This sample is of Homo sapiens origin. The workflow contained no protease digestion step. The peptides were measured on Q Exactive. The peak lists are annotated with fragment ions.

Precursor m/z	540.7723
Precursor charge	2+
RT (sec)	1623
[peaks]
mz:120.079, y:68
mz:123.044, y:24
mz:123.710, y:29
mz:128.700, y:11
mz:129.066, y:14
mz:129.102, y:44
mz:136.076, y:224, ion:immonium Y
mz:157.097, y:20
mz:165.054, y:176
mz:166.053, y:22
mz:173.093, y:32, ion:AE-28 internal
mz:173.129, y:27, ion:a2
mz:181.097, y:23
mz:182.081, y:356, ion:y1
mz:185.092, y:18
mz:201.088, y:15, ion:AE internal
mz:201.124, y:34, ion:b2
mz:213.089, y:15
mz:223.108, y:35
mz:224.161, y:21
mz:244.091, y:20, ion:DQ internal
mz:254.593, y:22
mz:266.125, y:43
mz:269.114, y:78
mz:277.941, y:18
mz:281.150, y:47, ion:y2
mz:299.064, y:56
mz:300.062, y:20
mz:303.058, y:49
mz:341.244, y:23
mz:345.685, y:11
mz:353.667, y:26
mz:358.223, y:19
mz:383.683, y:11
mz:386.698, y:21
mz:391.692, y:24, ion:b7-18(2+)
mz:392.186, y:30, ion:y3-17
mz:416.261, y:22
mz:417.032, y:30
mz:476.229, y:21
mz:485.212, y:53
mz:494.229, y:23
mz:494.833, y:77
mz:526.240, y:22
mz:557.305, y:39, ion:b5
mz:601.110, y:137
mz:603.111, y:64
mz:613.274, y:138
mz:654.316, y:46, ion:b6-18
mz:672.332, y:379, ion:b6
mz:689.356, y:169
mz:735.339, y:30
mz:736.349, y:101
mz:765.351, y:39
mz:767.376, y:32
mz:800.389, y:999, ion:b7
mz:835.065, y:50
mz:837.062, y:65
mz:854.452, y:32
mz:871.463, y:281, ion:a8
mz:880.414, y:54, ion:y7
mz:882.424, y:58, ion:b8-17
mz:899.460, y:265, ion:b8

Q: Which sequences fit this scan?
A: TVRAEDQVY
ID confidence: confident, 99%
Could also be: none

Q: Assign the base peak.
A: m/z 800.389, ion b7, the first 7 residues (TVRAEDQ), charge 1+.

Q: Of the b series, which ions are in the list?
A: b2, b5, b6, b7 and b8.

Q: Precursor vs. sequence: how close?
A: A theoretical m/z of 540.7696 puts the error at +4.9 ppm.